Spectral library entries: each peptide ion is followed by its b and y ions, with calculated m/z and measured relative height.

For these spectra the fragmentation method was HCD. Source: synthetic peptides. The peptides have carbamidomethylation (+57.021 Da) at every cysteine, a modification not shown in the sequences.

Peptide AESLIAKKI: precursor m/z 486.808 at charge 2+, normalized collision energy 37
132.102 9 y1+
201.087 100 b2+
260.197 61 y2+
286.710 5 y5++
288.119 45 b3+
343.252 4 y6++
386.768 10 y7++
388.292 34 y3+
401.203 9 b4+
421.261 1 b8++
451.289 4 y8++
459.329 48 y4+
514.287 2 b5+
572.413 38 y5+
585.324 1 b6+
685.497 9 y6+
772.529 26 y7+
841.514 1 b8+
901.572 2 y8+

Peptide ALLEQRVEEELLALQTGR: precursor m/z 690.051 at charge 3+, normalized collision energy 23
175.119 7 y1+
185.128 13 b2+
232.140 11 y2+
287.669 4 y5++
298.213 6 b3+
323.188 3 y6++
333.188 21 y3+
356.211 1 b6++
379.730 11 y7++
427.255 3 b4+
436.272 5 y8++
461.247 50 y4+
470.267 3 b8++
534.788 7 b9++
574.331 69 y5+
599.309 99 b10++
645.368 100 y6+
655.851 81 b11++
712.393 54 b12++
747.912 45 b13++
757.420 2 y13++
758.452 49 y7+
804.454 6 b14++
810.483 3 b7+
821.450 7 y14++
871.536 6 y8+
885.971 11 y15++
919.007 4 b16++
939.526 6 b8+
942.513 18 y16++
1000.579 3 y9+
1068.568 3 b9+
1129.621 2 y10+
1197.611 22 b10+
1310.695 16 b11+
1423.779 2 b12+
1494.816 1 b13+

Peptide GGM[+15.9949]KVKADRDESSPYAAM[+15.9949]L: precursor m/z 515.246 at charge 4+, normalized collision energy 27
115.050 1 b2+
132.102 43 y1+
279.137 28 y2+
350.174 5 y3+
390.181 1 b4+
430.875 3 b12+++
459.886 14 b13+++
489.249 5 b5+
492.237 36 b14+++
546.591 38 b15+++
570.270 100 b16+++
593.949 44 b17+++
602.293 2 b11++
642.961 5 b18+++
645.809 6 b12++
681.328 6 y6+
689.325 45 b13++
737.851 2 b14++
819.383 74 b15++
854.902 90 b16++
855.392 72 y8+
890.420 27 b17++

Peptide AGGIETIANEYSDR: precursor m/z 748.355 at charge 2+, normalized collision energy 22
129.066 1 b2+
175.119 6 y1+
186.087 5 b3+
290.146 6 y2+
299.171 28 b4+
377.178 18 y3+
428.214 26 b5+
529.262 20 b6+
534.751 1 y9++
540.241 19 y4+
599.273 5 y10++
642.346 25 b7+
655.815 4 y11++
669.284 12 y5+
684.326 4 y12++
712.836 3 y13++
713.383 13 b8+
783.327 42 y6+
827.426 3 b9+
854.364 100 y7+
956.468 4 b10+
967.448 27 y8+
1068.496 36 y9+
1119.532 2 b11+
1197.538 35 y10+
1206.564 1 b12+
1310.622 1 y11+
1321.591 1 b13+
1367.644 1 y12+
1424.665 1 y13+

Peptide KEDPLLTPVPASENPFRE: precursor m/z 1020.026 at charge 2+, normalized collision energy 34
148.060 1 y1+
258.145 6 b2+
304.162 2 y2+
373.172 52 b3+
451.230 1 y3+
470.225 3 b4+
523.749 4 y9++
548.283 12 y4+
583.309 12 b5+
621.809 1 y11++
662.326 16 y5+
672.333 1 y12++
696.393 18 b6+
791.368 2 y6+
797.440 18 b7+
833.944 3 y15++
878.400 4 y7+
894.493 1 b8+
946.499 1 b17++
949.437 2 y8+
993.562 4 b9+
1046.490 47 y9+
1145.559 5 y10+
1242.611 100 y11+
1343.659 34 y12+
1456.743 8 y13+
1666.880 1 y15+

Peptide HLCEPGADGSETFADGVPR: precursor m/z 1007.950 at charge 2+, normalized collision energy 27
251.150 77 b2+
272.172 17 y2+
411.181 16 b3+
428.262 55 y4+
540.224 82 b4+
543.289 6 y5+
614.326 5 y6+
738.342 20 y15++
761.394 4 y7+
765.335 10 b7+
802.863 4 y16++
862.442 7 y8+
880.362 28 b8+
882.878 6 y17++
939.420 7 y18++
1135.538 42 y11+
1153.458 5 b11+
1250.565 11 y12+
1321.602 4 y13+
1378.623 7 y14+
1401.574 4 b13+
1475.676 100 y15+
1587.638 25 b15+
1604.719 20 y16+
1743.728 9 b17+
1764.749 56 y17+

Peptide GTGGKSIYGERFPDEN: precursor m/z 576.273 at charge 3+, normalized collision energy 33
133.061 100 y1+
159.076 18 b2+
216.098 1 b3+
262.103 4 y2+
273.119 4 b4+
377.130 1 y3+
401.214 10 b5+
474.183 9 y4+
488.246 10 b6+
553.783 24 b11++
601.330 23 b7+
621.251 3 y5+
627.317 14 b12++
675.844 2 b13++
727.849 1 y12++
733.357 44 b14++
756.360 1 y13++
764.394 4 b8+
777.353 4 y6+
784.871 7 y14++
797.878 21 b15++
821.415 1 b9+
906.395 2 y7+
950.458 1 b10+
963.417 13 y8+
1106.559 1 b11+
1126.480 5 y9+
1239.564 1 y10+
1253.627 1 b12+
1326.596 2 y11+